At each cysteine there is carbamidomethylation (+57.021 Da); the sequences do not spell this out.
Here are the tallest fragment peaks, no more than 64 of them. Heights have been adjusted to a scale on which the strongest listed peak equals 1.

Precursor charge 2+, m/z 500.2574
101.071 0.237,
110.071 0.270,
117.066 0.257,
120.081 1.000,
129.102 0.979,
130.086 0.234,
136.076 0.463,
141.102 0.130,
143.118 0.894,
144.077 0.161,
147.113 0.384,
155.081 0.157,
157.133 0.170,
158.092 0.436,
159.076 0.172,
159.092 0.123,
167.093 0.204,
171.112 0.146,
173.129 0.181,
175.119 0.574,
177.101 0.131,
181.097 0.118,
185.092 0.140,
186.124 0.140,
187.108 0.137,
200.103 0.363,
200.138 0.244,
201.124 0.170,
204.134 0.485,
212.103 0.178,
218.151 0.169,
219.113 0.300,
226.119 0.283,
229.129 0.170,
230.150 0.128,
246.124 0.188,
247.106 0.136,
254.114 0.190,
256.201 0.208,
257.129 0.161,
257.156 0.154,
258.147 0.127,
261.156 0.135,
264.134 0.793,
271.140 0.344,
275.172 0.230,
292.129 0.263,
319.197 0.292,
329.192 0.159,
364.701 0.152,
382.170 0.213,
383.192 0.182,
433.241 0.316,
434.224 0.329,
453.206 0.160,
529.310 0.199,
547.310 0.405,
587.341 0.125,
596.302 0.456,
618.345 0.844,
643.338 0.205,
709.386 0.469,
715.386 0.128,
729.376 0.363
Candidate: [-17.0265]-QAAQALDTAK (99%)
Elemental formula: C42H70N12O16; Calculated mass: 998.5033 Da; Error: -3.0 ppm; Matched intensity: 34%; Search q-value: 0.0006; Order not fixed by the main ion series: Q1-A3
Peak annotations: 101.07 (imm Q) | 129.10 (y1-H2O) | 130.09 (y1-NH3) | 147.11 (y1) | 155.08 (a2) | 200.14 (y2-H2O) | 201.12 (y2-NH3) | 218.15 (y2) | 226.12 (a3) | 254.11 (b3) | 271.14 (int(AAQ)) | 319.20 (y3) | 364.70 (y7-H2O^2) | 382.17 (b4) | 434.22 (y4) | 453.21 (b5) | 547.31 (y5) | 618.35 (y6) | 729.38 (y7-NH3)

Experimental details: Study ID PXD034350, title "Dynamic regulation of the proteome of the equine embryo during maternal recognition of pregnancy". The sample comes from Equus caballus. Recorded for this sample: material: embryo (conceptus). Proteins were subjected to digestion with trypsin. Tandem mass spectra were obtained on Q Exactive HF by means of HCD fragmentation.